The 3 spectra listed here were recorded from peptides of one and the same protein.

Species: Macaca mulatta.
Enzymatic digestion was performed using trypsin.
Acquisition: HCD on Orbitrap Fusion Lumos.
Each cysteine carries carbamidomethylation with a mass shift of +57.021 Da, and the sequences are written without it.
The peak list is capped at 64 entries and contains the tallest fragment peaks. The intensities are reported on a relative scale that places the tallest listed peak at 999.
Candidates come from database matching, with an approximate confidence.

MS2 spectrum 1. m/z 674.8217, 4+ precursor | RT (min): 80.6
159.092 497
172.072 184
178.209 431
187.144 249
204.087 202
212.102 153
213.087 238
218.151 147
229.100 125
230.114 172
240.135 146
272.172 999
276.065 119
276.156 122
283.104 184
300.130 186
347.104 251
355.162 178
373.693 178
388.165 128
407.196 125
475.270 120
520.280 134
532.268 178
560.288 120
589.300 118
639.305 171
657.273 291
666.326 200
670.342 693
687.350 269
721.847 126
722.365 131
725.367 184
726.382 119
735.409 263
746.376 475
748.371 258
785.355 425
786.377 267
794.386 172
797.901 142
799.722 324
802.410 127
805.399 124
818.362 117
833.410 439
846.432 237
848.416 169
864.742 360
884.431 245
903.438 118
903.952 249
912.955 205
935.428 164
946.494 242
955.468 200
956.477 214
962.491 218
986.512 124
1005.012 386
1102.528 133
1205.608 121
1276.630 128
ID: NGQWSDPPKCLHACVISPEIMEK
Chance of being right: 99%
What each peak is:
| m/z | ion |
|---|---|
| 276.156 | y(2) +EK |
| 407.196 | y(3) +M |
| 520.280 | y(4) +I |
| 746.376 | y(6) +PE |
| 373.693 | y(6)^2+ |
| 833.410 | y(7) +S |
| 946.494 | y(8) +I |
| 1276.630 | y(11) +ACV |
| 956.477 | y(16)^2+ |
| 1005.012 | y(17)^2+ +P |
| 670.342 | y(17)^3+ |
| 799.722 | y(20)^3+ +WSD |
| 172.072 | b(2) +NG |
| 300.130 | b(3) +Q |
| 283.104 | b(3)-NH3 |
| 159.092 | immonium W |

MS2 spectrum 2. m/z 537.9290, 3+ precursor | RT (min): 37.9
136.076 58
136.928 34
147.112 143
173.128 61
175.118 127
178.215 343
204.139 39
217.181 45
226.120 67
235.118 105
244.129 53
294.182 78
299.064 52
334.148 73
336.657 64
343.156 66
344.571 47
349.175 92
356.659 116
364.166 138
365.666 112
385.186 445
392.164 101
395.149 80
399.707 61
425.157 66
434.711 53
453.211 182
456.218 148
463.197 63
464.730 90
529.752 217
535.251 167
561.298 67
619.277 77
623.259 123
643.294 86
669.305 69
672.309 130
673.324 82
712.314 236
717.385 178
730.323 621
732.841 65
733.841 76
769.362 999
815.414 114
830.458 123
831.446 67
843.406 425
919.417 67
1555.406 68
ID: DGRWQSIPHCVEK
Chance of being right: 99%
What each peak is:
| m/z | ion |
|---|---|
| 147.112 | y(1) +K |
| 535.251 | y(4) +CVE |
| 672.309 | y(5) +H |
| 336.657 | y(5)^2+ |
| 769.362 | y(6) +P |
| 385.186 | y(6)^2+ |
| 643.294 | b(5) |
| 730.323 | b(6) +S |
| 365.666 | b(6)^2+ |
| 843.406 | b(7) +I |
| 619.277 | b(10)^2+ +PHC |
| 712.314 | b(6)-H2O |
| 356.659 | b(6)-H2O^2+ |
| 815.414 | a(7) |
| 235.118 | int PH |
| 395.149 | int PHC |
| 623.259 | int PHCVE |

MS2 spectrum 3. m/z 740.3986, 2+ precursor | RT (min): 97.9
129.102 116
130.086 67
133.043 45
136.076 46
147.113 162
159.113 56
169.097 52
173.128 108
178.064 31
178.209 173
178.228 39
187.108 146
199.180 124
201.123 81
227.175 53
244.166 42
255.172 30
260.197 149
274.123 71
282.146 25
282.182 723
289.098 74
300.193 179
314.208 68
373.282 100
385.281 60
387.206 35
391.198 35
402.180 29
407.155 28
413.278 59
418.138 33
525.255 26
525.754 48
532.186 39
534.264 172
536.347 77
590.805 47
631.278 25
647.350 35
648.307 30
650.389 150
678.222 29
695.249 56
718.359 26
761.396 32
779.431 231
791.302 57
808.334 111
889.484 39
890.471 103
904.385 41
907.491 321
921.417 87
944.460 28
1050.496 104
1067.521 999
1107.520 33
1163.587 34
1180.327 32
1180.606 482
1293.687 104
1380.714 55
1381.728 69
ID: VSLLCQENYLIK
Chance of being right: 99%
What each peak is:
| m/z | ion |
|---|---|
| 147.113 | y(1) +K |
| 260.197 | y(2) +I |
| 373.282 | y(3) +L |
| 536.347 | y(4) +Y |
| 650.389 | y(5) +N |
| 779.431 | y(6) +E |
| 907.491 | y(7) +Q |
| 1067.521 | y(8) +C |
| 534.264 | y(8)^2+ |
| 1180.606 | y(9) +L |
| 590.805 | y(9)^2+ |
| 1293.687 | y(10) +L |
| 647.350 | y(10)^2+ |
| 1380.714 | y(11) +S |
| 187.108 | b(2) +VS |
| 300.193 | b(3) +L |
| 413.278 | b(4) +L |
| 944.460 | b(8) |
| 1107.520 | b(9) +Y |
| 129.102 | y(1)-H2O |
| 130.086 | y(1)-NH3 |
| 889.484 | y(7)-H2O |
| 890.471 | y(7)-NH3 |
| 1050.496 | y(8)-NH3 |
| 525.255 | y(8)-H2O^2+ |
| 525.754 | y(8)-NH3^2+ |
| 1163.587 | y(9)-NH3 |
| 169.097 | b(2)-H2O |
| 282.182 | b(3)-H2O |
| 159.113 | a(2) |
| 385.281 | a(4) |
| 173.128 | int SL-CO |
| 199.180 | int LL-CO |
| 201.123 | int SL |
| 227.175 | int LL |
| 274.123 | int LC |
| 289.098 | int CQ |
| 314.208 | int SLL |
| 387.206 | int LLC |
| 391.198 | int NYL |
| 402.180 | int LCQ |
| 407.155 | int ENY |
| 418.138 | int CQE |
| 532.186 | int CQEN |
| 133.043 | immonium C(cam) |
| 136.076 | immonium Y |
| 1381.728 | y(11) 13C |

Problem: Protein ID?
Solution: Complement factor H (CFH, H9H3P6).

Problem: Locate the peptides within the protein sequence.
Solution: VSLLCQENYLIK (835-846), DGRWQSIPHCVEK (855-867), NGQWSDPPKCLHACVISPEIMEK (1154-1176).

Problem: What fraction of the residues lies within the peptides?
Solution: 48/1235 residues (4%).